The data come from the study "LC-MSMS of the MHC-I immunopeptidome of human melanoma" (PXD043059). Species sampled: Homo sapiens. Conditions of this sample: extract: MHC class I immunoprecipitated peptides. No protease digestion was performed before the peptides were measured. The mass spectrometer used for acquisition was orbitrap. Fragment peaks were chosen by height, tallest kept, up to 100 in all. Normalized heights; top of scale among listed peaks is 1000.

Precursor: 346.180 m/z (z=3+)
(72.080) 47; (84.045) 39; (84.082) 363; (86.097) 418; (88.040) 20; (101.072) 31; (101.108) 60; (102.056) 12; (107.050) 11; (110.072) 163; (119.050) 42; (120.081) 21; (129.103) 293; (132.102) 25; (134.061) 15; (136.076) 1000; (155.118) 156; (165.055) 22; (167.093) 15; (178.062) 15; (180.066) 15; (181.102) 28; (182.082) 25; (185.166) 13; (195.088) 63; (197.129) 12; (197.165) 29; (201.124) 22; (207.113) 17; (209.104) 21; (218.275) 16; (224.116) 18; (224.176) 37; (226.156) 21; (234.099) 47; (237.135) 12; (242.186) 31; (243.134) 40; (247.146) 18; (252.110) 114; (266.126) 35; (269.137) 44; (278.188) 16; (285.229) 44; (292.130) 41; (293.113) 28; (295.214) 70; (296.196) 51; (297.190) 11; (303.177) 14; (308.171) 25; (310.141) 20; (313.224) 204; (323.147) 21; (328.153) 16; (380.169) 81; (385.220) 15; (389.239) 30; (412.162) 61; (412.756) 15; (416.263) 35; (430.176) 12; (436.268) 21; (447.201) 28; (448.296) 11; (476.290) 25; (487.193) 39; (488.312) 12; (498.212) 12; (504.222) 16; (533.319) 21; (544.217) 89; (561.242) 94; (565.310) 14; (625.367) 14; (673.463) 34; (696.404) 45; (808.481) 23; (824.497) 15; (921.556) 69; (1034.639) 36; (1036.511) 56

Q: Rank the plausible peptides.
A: KLAYGGHQY
ID confidence: near certain, 99%

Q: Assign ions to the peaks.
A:
ion	m/z
immonium Q-NH3	84.045
immonium K-NH3	84.082
immonium L/I	86.097
immonium Q	101.072
a1	101.108
immonium H	110.072
immonium Y	136.076
int(GH-CO)	167.093
y1	182.082
int(GH)	195.088
b2-H2O	224.176
b2	242.186
int(GGH)	252.110
int(HQ)	266.126
a3	285.229
y2-H2O	292.130
y2-NH3	293.113
b3-H2O	295.214
b3-NH3	296.196
y2	310.141
b3	313.224
int(GHQ)	323.147
int(GGHQ)	380.169
y3-NH3	430.176
y3	447.201
a4	448.296
b4	476.290
y4-NH3	487.193
y4	504.222
y5-NH3	544.217
y5	561.242

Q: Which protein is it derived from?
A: Synergin gamma (SYNRG, Q9UMZ2), residues 1281 to 1289.

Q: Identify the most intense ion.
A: The ion immonium Y accounts for m/z 136.076: the immonium ion of tyrosine.